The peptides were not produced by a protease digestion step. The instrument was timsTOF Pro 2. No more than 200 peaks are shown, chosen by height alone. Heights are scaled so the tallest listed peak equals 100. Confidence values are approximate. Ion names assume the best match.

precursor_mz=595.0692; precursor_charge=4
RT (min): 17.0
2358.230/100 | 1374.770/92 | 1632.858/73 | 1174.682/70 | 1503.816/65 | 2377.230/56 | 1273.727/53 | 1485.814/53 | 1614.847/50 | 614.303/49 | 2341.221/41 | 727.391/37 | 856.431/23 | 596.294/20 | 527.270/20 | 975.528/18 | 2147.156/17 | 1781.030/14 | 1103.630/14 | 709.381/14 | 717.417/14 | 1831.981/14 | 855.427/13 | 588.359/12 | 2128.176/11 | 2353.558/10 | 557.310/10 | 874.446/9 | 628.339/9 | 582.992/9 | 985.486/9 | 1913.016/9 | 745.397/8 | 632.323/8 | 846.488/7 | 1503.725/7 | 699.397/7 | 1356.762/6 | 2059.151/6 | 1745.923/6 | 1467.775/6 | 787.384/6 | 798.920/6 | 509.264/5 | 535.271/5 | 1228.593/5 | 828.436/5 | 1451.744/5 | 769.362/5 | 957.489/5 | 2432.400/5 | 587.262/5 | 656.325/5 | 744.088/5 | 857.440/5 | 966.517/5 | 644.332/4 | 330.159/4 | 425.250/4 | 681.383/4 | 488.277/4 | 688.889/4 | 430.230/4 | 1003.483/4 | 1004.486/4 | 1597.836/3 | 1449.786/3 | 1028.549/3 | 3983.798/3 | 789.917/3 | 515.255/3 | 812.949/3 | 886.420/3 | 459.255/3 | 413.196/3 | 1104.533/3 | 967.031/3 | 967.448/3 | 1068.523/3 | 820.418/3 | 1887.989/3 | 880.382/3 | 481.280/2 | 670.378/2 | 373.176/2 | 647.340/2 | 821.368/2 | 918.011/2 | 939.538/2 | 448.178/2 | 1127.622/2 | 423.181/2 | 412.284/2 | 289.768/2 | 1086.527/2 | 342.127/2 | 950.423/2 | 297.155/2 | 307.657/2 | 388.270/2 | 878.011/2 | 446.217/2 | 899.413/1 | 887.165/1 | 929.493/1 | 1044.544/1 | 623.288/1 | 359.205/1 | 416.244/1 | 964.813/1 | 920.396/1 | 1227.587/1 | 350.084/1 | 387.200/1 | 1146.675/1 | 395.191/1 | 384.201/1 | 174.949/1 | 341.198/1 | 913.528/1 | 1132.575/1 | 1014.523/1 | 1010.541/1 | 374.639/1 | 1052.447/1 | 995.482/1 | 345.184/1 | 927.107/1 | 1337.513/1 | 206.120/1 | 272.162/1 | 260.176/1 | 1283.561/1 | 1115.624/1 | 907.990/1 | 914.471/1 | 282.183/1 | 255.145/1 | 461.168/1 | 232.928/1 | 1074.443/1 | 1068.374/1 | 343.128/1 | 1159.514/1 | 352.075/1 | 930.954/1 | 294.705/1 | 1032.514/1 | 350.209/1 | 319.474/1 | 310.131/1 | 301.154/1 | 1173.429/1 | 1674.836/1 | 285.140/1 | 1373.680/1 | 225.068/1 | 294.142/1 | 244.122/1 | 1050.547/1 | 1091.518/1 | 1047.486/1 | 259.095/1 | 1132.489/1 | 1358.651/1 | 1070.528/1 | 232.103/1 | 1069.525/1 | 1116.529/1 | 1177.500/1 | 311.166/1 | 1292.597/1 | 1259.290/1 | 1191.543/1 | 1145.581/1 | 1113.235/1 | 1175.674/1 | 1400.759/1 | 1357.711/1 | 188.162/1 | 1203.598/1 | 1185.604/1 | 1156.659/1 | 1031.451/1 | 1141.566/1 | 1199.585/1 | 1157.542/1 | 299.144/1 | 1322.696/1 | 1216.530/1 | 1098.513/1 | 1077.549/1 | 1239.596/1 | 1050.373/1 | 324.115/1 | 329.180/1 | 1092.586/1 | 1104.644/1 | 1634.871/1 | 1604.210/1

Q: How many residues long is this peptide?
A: The peptide is 21 residues long.

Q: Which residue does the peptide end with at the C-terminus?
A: Lysine, written K.

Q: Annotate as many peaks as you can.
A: 294.705 -> y5²⁺; 846.488 -> y7; 975.528 -> y8; 488.277 -> y8²⁺; 1103.630 -> y9; 1174.682 -> y10; 1273.727 -> y11; 425.250 -> y11³⁺; 1374.770 -> y12; 1503.816 -> y13; 1632.858 -> y14; 1745.923 -> y15; 966.517 -> y17²⁺; 2147.156 -> y19; 446.217 -> b4; 632.323 -> b6; 745.397 -> b7; 874.446 -> b8; 1003.483 -> b9; 1104.533 -> b10; 1203.598 -> b11; 995.482 -> b18²⁺; 1156.659 -> y10-H2O; 1356.762 -> y12-H2O; 1485.814 -> y13-H2O; 1614.847 -> y14-H2O; 907.990 -> y16-H2O²⁺; 1115.624 -> y20-H2O²⁺; 527.270 -> b5-H2O; 614.303 -> b6-H2O; 307.657 -> b6-H2O²⁺; 727.391 -> b7-H2O; 856.431 -> b8-H2O; 985.486 -> b9-H2O; 1086.527 -> b10-H2O; 1185.604 -> b11-H2O; 886.420 -> b16-H2O²⁺; 1050.547 -> b19-H2O²⁺; 717.417 -> a7; 2377.230 -> prec; 259.095 -> internal EE; 272.162 -> internal TVA; 311.166 -> internal AKE-H2O; 329.180 -> internal AKE; 330.159 -> internal SIE; 416.244 -> internal TSKV; 857.440 -> b8-H2O+i; 967.031 -> y17²⁺+i; 1004.486 -> b9+i; 1104.644 -> y9+i; 1175.674 -> y10+i

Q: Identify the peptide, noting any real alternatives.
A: ETSKVSIEETVAKEEESLKLK [secure]